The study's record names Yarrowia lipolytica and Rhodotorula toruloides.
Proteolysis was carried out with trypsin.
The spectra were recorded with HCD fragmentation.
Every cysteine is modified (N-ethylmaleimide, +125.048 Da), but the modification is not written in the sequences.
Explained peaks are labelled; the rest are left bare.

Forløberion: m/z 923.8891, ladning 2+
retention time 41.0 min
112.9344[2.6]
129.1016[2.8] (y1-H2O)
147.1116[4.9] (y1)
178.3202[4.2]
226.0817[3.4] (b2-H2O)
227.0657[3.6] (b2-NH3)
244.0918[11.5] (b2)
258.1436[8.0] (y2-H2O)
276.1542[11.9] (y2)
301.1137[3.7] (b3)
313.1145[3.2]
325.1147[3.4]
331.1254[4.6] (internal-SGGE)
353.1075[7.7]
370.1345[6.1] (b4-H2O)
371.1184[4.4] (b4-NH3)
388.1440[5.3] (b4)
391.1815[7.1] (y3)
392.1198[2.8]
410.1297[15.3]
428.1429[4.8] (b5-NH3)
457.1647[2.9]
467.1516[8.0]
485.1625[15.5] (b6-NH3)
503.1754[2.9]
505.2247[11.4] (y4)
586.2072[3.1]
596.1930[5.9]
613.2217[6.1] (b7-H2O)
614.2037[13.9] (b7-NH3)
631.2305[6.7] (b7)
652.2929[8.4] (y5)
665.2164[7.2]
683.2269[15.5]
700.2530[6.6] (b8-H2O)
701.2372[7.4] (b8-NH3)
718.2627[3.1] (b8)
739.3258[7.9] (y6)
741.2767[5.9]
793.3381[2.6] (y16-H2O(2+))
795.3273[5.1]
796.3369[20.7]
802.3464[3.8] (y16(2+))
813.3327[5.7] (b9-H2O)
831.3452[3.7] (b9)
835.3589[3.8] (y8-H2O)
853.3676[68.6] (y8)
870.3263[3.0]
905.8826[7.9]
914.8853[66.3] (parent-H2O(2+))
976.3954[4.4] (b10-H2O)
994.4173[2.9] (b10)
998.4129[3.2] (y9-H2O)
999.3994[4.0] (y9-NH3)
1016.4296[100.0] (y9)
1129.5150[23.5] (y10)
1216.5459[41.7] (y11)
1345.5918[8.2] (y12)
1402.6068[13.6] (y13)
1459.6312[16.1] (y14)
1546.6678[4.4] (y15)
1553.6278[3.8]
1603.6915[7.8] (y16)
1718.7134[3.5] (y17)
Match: QDGSGGESIYGGSFNDEK (confidence 99%)
Formula: C76H111N21O33 | Monoisotopic mass: 1845.7653 Da | Mass error: -0.9 ppm | Explained intensity: 81% | Cleavages seen: 16 of 17 | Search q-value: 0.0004